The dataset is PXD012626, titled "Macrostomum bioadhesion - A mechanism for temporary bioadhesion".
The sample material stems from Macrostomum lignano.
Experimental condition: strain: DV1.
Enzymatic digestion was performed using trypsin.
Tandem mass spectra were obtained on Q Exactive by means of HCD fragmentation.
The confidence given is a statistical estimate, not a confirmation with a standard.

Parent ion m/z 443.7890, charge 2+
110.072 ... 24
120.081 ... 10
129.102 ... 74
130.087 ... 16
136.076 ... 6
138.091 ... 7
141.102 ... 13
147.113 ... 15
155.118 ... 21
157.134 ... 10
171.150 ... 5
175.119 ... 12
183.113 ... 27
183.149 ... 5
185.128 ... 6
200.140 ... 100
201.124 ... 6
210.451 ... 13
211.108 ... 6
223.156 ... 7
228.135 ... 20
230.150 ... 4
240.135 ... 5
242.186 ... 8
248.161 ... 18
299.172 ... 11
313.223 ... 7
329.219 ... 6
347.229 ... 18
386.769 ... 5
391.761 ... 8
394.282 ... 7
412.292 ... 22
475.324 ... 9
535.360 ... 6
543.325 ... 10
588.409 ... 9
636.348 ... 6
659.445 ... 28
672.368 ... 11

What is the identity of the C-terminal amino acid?
Lysine, symbol K.

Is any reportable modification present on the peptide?
No, none.

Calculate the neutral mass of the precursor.
Result 885.563 Da; calc: (m/z − 1.00728) × 2.

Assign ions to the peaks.
147.113 y(1), 248.161 y(2), 347.229 y(3), 475.324 y(4), 588.409 y(5), 659.445 y(6), 386.769 y(7)(2+), 228.135 b(2), 299.172 b(3), 129.102 y(1)-18, 130.087 y(1)-17, 230.150 y(2)-18, 329.219 y(3)-18, 211.108 b(2)-17, 200.140 a(2), 157.134 internal LA-28, 183.113 internal VT-18, 185.128 internal LA, 201.124 internal VT, 242.186 internal LK, 313.223 internal ALK, 412.292 internal ALKV

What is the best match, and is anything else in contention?
1. NLALKVTK: 99%

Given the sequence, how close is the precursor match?
m/z calculated: 443.7897. Resulting error: -1.5 ppm.

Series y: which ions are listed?
y1, y2, y3, y4, y5, y6 and y7.

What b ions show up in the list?
b2 and b3.

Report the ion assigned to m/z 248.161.
Identity of m/z 248.161: y(2) - the last 2 residues (TK), charge 1+.